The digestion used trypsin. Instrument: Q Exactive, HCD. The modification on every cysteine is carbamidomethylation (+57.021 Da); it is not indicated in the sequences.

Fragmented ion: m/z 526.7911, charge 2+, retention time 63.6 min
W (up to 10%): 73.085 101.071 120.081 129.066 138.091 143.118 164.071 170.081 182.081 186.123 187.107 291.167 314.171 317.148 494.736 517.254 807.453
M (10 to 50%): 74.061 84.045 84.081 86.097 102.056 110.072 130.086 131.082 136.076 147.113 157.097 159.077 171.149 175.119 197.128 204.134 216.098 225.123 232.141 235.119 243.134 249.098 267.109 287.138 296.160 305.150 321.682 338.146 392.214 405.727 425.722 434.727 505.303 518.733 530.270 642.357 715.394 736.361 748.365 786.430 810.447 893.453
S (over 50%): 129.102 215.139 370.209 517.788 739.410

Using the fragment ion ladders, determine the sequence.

The 2+ precursor at m/z 526.7911 corresponds to a neutral mass of 1051.568 Da.

y series, C-terminal end first, starting from the mass of water plus a proton (19.018):
y1 147.113: +128.095 = K
y2 204.134: +57.021 = G
y3 291.167: +87.033 = S
y4 392.214: +101.047 = T
y5 505.303: +113.089 = L/I
y6 642.357: +137.054 = H
y7 739.410: +97.053 = P
y8 810.447: +71.037 = A
Intact peptide (MH+) less the final y ion: 242.13 = possibly E + L/I, or K + N (order not shown)

Start at 1.007 (a proton) and follow the b series from the N-terminus:
b2 243.134: +242.127 = possibly E + L/I, or K + N (order not shown)
b3 314.171: +71.037 = A

Result: [gap 242.127]APHLTSGK, incomplete where a mass is shown. I and L are not distinguished.

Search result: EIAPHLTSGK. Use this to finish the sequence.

- EI: calculated 242.127, observed 242.127
Its calculated mass is 1051.566 Da, and the precursor gives 1051.568.

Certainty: confident
Fragment assignments: 129.10 is y1-H2O+; 215.14 is a2+; 517.79 is parent-H2O++; 370.21 is y7++; 739.41 is y7+; 243.13 is b2+; 405.73 is y8++; 84.08 is immonium K-NH3; 810.45 is y8+; 86.10 is immonium L/I; 321.68 is y6++; 147.11 is y1+; 204.13 is y2+; 642.36 is y6+; 392.21 is y4+; 110.07 is immonium H; 130.09 is y1-NH3+; 505.30 is y5+; 102.06 is a1+; 225.12 is b2-H2O+; 235.12 is int. PH; 296.16 is b3-H2O+; 84.05 is immonium E-H2O; 74.06 is immonium T; 530.27 is b5-H2O+; 291.17 is y3+; 187.11 is y2-NH3+; 186.12 is y2-H2O+; 314.17 is b3+